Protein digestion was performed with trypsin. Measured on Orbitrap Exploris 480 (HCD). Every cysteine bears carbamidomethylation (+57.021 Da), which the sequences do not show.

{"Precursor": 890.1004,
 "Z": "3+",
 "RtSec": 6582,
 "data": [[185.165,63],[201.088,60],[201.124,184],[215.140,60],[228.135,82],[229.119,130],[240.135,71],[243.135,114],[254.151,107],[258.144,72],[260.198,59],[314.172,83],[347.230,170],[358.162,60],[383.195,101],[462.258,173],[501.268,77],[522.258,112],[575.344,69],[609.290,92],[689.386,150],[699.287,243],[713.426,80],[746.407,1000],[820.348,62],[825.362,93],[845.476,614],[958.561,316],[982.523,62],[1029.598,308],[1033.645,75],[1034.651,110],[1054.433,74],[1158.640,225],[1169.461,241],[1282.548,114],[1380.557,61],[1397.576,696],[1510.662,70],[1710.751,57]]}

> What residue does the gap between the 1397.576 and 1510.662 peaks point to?
The two peaks differ by 113.086; this matches leucine or isoleucine (L/I), residue mass 113.084.

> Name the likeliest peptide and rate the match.
KETYSSENDDLDIEALVGNIDSLK, confident

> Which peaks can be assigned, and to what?
EA internal 201.088
SL internal 201.124
IE-CO internal 215.140
NI internal 228.135
DL internal 229.119
b2-H2O 240.135
IE internal 243.135
b2 258.144
y2 260.198
IEA internal 314.172
y3 347.230
DIE internal 358.162
y4 462.258
b4 522.258
y5 575.344
b5 609.290
y6 689.386
b12^2+ 699.287
y7 746.407
b14^2+ 820.348
b7 825.362
y8 845.476
y9 958.561
y10 1029.598
b9 1054.433
y11 1158.640
b10 1169.461
b11 1282.548
b12-NH3 1380.557
b12 1397.576
b13 1510.662
b15 1710.751